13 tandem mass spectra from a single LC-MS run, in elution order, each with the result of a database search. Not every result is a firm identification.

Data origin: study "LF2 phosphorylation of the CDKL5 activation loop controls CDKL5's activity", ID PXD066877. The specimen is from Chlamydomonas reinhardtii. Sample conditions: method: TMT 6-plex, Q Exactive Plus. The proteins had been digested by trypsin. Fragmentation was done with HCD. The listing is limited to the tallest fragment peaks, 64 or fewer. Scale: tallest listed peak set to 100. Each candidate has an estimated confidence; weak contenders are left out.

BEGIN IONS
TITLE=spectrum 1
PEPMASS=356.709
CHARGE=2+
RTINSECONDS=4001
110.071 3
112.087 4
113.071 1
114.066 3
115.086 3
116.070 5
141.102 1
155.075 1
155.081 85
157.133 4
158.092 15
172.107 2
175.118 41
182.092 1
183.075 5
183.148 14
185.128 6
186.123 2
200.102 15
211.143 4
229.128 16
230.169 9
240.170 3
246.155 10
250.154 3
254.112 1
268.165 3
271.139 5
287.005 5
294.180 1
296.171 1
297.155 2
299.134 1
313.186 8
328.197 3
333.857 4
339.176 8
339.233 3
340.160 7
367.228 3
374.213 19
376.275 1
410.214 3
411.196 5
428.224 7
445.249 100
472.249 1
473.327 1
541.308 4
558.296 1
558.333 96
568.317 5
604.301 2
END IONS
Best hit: GPLAQAR - 99%
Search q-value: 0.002
Annotation: imm. R-NH3 112.087, b2 155.081, int(LA-CO) 157.133, y1-NH3 158.092, int(AQ-CO) 172.107, y1 175.118, int(PL-CO) 183.148, int(LA) 185.128, int(AQ) 200.102, int(PL) 211.143, y2-NH3 229.128, a3 240.170, y2 246.155, b3-H2O 250.154, b3 268.165, int(AQA) 271.139, int(LAQ) 313.186, y6++ 328.197, y3 374.213, y4-NH3 428.224, y4 445.249, y5-NH3 541.308, y5 558.333

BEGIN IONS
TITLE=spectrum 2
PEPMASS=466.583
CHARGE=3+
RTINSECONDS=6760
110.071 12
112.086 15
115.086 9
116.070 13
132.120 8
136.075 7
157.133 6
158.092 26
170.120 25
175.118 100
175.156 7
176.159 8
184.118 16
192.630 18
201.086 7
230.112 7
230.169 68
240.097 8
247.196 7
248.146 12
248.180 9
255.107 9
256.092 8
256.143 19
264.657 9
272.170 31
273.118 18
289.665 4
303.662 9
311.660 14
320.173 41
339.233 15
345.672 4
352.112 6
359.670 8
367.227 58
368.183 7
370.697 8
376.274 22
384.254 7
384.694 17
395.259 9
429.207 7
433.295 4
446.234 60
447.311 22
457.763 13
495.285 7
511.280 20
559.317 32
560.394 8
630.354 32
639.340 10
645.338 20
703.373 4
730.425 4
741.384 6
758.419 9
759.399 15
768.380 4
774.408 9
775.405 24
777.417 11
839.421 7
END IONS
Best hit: none found

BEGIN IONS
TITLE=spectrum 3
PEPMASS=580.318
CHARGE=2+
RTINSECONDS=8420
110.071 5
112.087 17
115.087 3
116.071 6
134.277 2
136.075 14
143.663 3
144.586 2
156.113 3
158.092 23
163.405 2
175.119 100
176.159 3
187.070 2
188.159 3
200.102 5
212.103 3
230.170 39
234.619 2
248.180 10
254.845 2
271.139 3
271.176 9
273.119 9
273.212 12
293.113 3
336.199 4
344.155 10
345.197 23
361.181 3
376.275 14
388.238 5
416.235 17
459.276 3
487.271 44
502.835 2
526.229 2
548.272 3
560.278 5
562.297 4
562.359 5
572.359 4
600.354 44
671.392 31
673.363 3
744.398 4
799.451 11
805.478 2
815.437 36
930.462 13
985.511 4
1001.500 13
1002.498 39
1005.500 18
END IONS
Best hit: [+229.1629]-N[+0.9840]AAIAQADR - 99%
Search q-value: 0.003
Annotation: imm. R-NH3 112.087, y1-NH3 158.092, y1 175.119, int(AD) 187.070, int(AQ) 200.102, cleaved tag 230.170, int(AQA) 271.139, y2-NH3 273.119, y3-NH3 344.155, b1 345.197, y3 361.181, a2 388.238, b2 416.235, a3 459.276, b3 487.271, y5 560.278, a4 572.359, b4 600.354, b5 671.392, y6 673.363, y7 744.398, b6 799.451, y8 815.437, b8 985.511

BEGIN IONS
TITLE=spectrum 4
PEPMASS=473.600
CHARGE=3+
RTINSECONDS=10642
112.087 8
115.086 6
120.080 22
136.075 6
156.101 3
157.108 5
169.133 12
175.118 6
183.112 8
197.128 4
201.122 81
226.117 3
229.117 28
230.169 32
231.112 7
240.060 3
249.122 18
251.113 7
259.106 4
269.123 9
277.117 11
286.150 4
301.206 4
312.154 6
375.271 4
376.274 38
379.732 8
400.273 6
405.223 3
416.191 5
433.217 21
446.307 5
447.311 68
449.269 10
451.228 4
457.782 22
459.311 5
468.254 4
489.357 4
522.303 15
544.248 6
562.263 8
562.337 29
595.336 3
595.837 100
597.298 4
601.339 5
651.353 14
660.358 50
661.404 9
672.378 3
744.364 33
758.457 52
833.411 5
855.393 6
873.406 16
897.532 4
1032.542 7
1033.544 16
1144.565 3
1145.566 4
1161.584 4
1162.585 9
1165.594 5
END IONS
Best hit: VEFERPVDAK[+229.1629] - 99%
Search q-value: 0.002
Annotation: imm. R-NH3 112.087, imm. F 120.080, int(PV-CO) 169.133, int(PV) 197.128, a2 201.122, b2 229.117, cleaved tag 230.169, int(EF-CO) 249.122, int(EF-H2O) 259.106, int(EF) 277.117, int(ER) 286.150, int(PVD) 312.154, y1 376.274, y5++ 379.732, int(FER) 433.217, y2 447.311, y6-NH3++ 449.269, y6++ 457.782, int(RPVD) 468.254, y7++ 522.303, int(EFER) 562.263, y3 562.337, y8++ 595.837, y9-H2O++ 651.353, y9++ 660.358, y4 661.404, y5 758.457, y6-NH3 897.532

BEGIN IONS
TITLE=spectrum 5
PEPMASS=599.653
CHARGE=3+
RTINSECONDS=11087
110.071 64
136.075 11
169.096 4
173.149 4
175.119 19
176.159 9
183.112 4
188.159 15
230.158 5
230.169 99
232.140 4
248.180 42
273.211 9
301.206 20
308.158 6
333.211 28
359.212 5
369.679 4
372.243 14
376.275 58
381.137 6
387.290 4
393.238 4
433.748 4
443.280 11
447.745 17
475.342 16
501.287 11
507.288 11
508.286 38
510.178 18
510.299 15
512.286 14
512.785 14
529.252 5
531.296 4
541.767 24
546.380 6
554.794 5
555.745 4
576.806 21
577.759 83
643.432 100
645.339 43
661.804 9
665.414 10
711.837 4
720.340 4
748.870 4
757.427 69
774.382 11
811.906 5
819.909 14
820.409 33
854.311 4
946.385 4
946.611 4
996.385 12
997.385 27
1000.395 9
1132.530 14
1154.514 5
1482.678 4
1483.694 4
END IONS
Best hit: [+229.1629]-AAASDEAATDPAVK[+229.1629] plus a sodium ion in place of a proton (+21.982 Da), site not determined - 90%
Annotation: cleaved tag 230.169, a1 273.211, b1 301.206, b2 372.243, y1 376.275, int(AATD[+21.9819]) 381.137, b3 443.280, y2 475.342, y8++ 512.286, y8++ 13C 512.785, y3 546.380, y9++ 576.806, y4 643.432, b5 645.339, y13++ 748.870, b6 774.382, b10 1154.514

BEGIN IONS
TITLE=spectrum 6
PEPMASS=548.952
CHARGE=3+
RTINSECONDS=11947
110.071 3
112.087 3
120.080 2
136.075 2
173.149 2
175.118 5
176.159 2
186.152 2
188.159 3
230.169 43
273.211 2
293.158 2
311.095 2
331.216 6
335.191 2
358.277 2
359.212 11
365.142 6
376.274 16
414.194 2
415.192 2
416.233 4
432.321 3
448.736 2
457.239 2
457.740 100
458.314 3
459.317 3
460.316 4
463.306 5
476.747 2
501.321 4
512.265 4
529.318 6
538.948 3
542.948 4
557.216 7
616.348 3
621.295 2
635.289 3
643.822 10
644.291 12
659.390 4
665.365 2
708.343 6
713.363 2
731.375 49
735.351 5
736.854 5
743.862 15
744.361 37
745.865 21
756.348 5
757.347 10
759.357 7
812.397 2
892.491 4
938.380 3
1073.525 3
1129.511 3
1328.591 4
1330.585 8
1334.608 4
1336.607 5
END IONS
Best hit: [+229.1629]-EGLSDAGVDSSK[+229.1629] + a sodium ion in place of a proton (+21.982 Da) (site open) - 90%
Annotation: cleaved tag 230.169, a1 331.216, b1 359.212, int(AGVD[+21.9819]) 365.142, y1 376.274, b2 416.233, y7-H2O++ 448.736, y7++ 457.740, y2 463.306, a3 501.321, b3 529.318, prec-H2O+++ 542.948, b4 616.348, y11++ 643.822, b5-H2O 713.363, b5 731.375

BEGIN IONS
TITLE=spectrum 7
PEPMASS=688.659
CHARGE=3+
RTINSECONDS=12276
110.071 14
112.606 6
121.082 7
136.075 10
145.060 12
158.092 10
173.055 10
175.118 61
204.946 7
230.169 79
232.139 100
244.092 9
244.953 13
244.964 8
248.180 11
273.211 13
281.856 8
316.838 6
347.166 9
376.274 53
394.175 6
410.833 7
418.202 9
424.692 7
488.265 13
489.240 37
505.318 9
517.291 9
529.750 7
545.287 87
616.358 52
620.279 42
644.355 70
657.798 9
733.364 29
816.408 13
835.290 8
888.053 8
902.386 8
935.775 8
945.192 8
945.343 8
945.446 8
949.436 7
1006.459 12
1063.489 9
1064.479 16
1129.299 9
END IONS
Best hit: [+229.1629]-SGGGGVN[+0.9840]GANGGSELMAADGR - 85%; or [+229.1629]-SGGGGVNGAN[+0.9840]GGSELMAADGR - 5%
Annotation, assuming the first: int(GS) 145.060, y1-NH3 158.092, int(N[+0.9840]G) 173.055, y1 175.118, cleaved tag 230.169, y2 232.139, int(N[+0.9840]GA) 244.092, y3 347.166, y4 418.202, b4 488.265, y5 489.240, a5 517.291, b5 545.287, a6 616.358, y6 620.279, b6 644.355, y7 733.364, b8 816.408, y9 949.436, y10 1006.459, y11 1063.489

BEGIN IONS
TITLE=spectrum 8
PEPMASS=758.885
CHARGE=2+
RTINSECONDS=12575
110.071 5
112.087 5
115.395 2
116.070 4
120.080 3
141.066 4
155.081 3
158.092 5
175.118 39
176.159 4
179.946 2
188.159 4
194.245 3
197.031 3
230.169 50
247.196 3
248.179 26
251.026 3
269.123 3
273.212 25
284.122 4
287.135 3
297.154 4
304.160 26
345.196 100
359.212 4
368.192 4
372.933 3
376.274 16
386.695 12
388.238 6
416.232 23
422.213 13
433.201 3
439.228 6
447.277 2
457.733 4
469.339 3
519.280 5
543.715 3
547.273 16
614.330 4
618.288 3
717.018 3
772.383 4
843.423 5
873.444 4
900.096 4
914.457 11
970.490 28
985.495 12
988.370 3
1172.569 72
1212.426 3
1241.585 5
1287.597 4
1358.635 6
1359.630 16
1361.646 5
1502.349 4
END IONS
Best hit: [+229.1629]-N[+0.9840]AMPGAAAAVEER - 99%
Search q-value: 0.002
Annotation: imm. R-NH3 112.087, int(PG) 155.081, y1-NH3 158.092, y1 175.118, cleaved tag 230.169, y2-NH3 287.135, int(PGAA) 297.154, y2 304.160, b1 345.196, int(PGAAA) 368.192, a2 388.238, b2 416.232, y3 433.201, int(PGAAAA) 439.228, a3 519.280, b3 547.273, b6 772.383, b7 843.423, y9 873.444, b8 914.457, y10 970.490, b9 985.495, y12 1172.569

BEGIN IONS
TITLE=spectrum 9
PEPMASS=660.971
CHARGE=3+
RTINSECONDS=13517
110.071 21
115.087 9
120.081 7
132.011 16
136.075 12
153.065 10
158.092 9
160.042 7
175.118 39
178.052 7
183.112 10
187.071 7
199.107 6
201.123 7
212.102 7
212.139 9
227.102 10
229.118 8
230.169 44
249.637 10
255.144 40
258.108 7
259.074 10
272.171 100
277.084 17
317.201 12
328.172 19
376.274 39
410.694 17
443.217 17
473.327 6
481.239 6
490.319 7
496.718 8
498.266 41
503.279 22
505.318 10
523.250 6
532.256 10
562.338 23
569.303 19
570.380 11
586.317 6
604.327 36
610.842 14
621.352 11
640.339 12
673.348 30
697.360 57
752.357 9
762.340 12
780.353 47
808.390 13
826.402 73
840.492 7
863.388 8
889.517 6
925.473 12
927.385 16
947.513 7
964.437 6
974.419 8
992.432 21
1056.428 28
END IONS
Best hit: [+229.1629]-SW[+15.9949]TC[+57.0215]M[+15.9949]EVEGAAPEPR - 40%
Annotation: y1-NH3 158.092, y1 175.118, int(EG) 187.071, int(PE-CO) 199.107, int(EV-CO) 201.123, int(PE) 227.102, int(EV) 229.118, cleaved tag 230.169, y4++ 249.637, y2-NH3 255.144, int(EGA) 258.108, int(M[+15.9949]E-H2O) 259.074, y2 272.171, int(M[+15.9949]E) 277.084, b1 317.201, y4-NH3 481.239, y4 498.266, y5 569.303, y6 640.339, y7 697.360, a4 752.357, b4-H2O 762.340, b4 780.353, y8-H2O 808.390, y8 826.402, b5-CH4SO 863.388, y9 925.473, b5 927.385, b6-CH4SO 992.432, b6 1056.428

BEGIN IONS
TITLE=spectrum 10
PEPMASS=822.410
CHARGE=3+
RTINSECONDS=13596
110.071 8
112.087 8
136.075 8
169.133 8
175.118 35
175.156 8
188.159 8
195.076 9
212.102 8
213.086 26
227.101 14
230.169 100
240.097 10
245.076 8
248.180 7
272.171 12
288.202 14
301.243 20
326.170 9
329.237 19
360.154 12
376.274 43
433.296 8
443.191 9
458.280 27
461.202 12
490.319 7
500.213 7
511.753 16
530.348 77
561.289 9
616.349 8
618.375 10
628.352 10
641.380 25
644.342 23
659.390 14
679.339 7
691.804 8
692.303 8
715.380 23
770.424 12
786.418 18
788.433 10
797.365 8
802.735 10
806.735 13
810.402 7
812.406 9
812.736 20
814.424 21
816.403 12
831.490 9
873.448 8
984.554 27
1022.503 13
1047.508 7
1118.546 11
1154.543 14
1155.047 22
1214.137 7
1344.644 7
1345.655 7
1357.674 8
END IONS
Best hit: no reliable match

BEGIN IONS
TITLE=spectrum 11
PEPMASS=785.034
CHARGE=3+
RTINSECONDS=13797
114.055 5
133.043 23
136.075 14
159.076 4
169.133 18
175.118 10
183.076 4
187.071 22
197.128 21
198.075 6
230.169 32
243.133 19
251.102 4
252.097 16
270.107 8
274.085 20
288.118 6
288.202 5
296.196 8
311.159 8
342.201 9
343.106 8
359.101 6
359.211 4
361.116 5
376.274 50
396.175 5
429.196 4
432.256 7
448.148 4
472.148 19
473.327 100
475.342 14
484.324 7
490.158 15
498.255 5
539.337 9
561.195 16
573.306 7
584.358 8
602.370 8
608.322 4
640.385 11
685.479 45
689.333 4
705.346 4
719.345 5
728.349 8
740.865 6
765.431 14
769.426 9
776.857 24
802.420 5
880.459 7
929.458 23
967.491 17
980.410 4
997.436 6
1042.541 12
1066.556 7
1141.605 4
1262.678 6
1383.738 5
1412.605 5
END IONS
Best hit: no reliable match

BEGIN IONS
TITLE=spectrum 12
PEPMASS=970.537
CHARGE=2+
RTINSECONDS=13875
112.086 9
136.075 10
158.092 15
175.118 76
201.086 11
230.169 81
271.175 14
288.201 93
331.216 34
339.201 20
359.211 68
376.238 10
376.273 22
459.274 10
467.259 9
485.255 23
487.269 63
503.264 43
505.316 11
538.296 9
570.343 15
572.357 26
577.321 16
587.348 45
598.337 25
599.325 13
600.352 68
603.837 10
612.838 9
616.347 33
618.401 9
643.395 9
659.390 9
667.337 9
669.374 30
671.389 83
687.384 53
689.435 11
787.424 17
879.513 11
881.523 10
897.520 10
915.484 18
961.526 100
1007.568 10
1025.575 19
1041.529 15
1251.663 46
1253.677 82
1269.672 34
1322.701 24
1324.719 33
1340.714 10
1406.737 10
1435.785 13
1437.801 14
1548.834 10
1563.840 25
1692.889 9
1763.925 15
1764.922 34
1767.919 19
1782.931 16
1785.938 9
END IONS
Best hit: unidentified

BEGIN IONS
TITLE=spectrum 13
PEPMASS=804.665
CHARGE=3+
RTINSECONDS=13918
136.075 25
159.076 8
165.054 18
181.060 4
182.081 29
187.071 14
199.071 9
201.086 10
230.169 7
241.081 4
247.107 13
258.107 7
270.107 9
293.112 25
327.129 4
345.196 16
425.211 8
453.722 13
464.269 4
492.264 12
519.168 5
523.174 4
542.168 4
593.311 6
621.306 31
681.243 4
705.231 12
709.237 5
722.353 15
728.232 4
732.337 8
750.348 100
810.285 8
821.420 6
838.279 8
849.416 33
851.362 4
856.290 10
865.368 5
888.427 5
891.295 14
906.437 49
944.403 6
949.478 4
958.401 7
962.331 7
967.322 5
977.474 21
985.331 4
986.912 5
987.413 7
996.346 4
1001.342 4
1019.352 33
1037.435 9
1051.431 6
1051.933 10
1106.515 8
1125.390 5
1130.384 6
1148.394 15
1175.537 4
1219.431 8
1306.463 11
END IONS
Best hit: no reliable match